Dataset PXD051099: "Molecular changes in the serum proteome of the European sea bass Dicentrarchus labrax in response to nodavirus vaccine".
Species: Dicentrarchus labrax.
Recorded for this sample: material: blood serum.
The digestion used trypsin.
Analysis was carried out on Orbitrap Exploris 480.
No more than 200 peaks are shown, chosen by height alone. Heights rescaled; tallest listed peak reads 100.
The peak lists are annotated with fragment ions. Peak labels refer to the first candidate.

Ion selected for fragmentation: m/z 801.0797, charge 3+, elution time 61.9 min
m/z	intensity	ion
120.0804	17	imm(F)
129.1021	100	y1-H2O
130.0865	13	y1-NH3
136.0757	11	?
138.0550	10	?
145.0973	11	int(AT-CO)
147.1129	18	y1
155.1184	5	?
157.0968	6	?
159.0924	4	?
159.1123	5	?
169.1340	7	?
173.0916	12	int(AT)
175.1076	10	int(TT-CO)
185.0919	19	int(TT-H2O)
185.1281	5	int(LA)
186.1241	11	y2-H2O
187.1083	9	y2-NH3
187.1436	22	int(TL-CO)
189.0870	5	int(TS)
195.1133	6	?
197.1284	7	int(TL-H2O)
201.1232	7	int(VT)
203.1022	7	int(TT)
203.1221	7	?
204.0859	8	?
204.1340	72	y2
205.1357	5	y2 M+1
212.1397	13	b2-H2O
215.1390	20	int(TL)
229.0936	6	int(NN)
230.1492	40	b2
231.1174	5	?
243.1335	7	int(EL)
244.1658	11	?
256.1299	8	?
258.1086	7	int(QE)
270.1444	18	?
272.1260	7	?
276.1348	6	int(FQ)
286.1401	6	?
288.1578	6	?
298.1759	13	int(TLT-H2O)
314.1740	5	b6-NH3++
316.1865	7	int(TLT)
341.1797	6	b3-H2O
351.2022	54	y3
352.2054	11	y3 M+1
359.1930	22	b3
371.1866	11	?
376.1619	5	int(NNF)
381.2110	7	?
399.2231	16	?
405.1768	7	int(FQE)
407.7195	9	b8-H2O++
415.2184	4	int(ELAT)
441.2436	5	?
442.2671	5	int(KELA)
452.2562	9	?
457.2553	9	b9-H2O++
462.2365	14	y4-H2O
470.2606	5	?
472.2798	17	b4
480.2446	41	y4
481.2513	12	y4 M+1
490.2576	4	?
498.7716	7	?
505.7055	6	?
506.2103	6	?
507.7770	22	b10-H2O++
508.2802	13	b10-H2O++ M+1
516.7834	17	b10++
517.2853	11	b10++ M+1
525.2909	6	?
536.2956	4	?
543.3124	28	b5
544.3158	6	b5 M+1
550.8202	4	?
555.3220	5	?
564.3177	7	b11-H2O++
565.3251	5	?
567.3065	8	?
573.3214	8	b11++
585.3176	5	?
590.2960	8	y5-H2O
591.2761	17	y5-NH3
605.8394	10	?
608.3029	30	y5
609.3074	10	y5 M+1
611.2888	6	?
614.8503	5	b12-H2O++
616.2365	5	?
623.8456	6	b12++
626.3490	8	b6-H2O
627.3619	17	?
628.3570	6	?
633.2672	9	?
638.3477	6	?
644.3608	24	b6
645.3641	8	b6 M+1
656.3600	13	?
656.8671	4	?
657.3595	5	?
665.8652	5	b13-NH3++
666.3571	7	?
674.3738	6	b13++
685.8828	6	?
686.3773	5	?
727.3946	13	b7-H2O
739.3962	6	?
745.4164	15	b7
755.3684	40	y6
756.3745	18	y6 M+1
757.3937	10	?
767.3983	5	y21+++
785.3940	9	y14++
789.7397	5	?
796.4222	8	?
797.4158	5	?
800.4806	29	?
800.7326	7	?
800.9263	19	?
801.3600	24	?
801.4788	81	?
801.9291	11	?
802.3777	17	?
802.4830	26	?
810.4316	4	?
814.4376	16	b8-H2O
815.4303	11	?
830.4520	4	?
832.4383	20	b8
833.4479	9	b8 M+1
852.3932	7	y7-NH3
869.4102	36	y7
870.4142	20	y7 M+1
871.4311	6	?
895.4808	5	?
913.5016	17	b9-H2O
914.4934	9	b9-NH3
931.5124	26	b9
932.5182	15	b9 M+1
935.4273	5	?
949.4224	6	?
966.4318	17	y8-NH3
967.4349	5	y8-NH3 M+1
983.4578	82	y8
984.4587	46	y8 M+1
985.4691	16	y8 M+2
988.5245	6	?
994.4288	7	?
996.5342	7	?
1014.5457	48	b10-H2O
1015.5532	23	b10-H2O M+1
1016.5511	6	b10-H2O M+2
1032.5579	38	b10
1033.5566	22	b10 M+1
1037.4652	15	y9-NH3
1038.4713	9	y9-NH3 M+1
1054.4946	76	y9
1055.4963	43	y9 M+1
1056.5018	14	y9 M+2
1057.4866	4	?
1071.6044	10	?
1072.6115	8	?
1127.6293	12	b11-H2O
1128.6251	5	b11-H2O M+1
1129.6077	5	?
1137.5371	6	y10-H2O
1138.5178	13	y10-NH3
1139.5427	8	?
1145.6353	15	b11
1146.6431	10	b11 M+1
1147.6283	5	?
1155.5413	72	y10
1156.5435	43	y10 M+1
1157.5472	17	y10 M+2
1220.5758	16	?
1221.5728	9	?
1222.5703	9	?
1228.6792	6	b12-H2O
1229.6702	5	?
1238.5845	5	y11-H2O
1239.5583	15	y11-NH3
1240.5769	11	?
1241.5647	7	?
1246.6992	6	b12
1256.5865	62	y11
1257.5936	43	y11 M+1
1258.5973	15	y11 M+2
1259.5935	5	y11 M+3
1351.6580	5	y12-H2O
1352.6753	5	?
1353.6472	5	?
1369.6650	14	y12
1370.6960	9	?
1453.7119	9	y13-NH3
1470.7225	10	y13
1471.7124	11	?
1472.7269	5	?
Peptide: TKELATTSVTLTTANNFQEFGK, 0.99
Mods: none | Chemical formula: C105H169N27O37 | Theoretical neutral mass: 2400.2173 Da | Precursor error: +0.0 ppm | Matched intensity: 72% | Observed mass: 2400.217 Da | Order not fixed by the main ion series: none